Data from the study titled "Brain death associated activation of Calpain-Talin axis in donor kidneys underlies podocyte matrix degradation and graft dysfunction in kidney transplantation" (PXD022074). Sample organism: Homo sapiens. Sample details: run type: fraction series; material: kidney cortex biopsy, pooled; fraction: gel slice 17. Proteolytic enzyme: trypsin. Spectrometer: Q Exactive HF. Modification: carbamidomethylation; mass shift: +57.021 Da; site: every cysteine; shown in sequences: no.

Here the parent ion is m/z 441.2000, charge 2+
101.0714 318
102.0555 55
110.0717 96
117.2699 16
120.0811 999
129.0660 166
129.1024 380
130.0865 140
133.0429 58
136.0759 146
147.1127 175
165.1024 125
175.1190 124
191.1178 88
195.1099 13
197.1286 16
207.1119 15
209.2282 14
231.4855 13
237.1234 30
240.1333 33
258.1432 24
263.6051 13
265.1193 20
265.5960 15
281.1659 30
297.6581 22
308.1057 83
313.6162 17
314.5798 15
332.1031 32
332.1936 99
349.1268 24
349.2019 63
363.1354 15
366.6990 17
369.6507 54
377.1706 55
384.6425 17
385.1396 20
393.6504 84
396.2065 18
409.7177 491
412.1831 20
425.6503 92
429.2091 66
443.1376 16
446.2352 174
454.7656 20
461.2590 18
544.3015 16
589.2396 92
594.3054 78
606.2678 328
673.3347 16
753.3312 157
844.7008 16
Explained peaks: [(101.0714, "a2"), (120.0811, "F immonium"), (129.0660, "b2"), (129.1024, "y1-18"), (130.0865, "y1-17"), (133.0429, "C(cam) immonium"), (147.1127, "y1"), (258.1432, "y2-17"), (308.1057, "int(FC)"), (332.1031, "int(CNG)"), (332.1936, "y3"), (377.1706, "y6^2"), (429.2091, "y4-17"), (446.2352, "y4"), (589.2396, "y5-17"), (606.2678, "y5"), (753.3312, "y6")]
Sequence: GAFCNGQK
Match confidence: 99%
PTMs: only the fixed ones | Chemical formula: C36H56N12O12S | Calculated monoisotopic mass: 880.3861 Da | Mass error: -0.8 ppm | Explained intensity: 62% | Cleavages seen: 5 of 7 | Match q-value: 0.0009 | Protein: Inositol monophosphatase 1 (IMPA1, P29218) | Protein positions: 138-145 | Taxon: Homo sapiens | Order not shown by the fragments: G1-A2, G6-Q7